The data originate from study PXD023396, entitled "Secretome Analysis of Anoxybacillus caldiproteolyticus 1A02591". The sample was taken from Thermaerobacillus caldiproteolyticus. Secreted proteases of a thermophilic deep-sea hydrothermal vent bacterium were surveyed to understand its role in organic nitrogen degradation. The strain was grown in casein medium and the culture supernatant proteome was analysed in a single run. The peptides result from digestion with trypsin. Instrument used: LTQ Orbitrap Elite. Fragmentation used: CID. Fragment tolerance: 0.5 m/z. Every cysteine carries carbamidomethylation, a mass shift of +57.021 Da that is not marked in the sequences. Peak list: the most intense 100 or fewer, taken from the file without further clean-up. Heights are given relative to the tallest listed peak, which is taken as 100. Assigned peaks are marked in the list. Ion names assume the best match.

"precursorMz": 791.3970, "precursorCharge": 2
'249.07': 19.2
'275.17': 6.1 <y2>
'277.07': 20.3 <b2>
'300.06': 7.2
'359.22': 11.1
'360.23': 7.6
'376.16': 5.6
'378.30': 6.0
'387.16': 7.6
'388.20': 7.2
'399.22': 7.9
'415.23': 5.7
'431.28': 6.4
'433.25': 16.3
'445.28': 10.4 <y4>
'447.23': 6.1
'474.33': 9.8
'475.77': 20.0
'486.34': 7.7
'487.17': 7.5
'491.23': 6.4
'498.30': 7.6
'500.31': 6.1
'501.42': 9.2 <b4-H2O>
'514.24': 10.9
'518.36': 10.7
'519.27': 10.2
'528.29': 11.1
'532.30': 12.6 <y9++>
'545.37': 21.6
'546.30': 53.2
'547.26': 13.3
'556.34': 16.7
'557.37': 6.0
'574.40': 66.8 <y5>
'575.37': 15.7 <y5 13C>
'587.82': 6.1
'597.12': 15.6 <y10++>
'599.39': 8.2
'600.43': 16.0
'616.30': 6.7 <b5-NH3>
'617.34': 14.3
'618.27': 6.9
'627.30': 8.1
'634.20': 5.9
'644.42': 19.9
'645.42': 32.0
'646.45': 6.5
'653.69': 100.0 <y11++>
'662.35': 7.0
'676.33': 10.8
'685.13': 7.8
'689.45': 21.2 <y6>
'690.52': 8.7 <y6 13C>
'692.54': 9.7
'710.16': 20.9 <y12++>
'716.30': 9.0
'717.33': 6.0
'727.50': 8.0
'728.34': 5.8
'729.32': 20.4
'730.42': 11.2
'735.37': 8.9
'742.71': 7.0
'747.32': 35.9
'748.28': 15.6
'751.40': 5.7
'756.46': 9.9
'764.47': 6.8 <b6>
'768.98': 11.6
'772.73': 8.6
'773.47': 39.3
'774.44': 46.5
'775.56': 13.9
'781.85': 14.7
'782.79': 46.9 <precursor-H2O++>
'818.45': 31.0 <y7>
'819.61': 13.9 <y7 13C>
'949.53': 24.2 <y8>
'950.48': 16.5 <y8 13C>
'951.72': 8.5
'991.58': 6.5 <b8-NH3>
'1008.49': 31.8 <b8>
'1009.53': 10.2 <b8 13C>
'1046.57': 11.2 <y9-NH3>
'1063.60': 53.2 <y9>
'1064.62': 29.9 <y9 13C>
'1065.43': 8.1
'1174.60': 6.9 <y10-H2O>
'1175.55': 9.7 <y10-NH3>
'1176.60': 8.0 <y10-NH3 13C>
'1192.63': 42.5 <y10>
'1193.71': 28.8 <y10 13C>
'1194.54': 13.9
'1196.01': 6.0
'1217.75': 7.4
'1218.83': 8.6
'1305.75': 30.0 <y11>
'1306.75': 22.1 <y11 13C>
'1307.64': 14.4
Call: YLIENMEDEGIKK
Est. probability: 0.99
Mods: none
Monoisotopic mass: 1580.7756 Da
Mass error: +2.4 ppm
Share of listed intensity explained: 47%
Taxon: Thermaerobacillus caldiproteolyticus
Precursor neutral mass: 1580.779 Da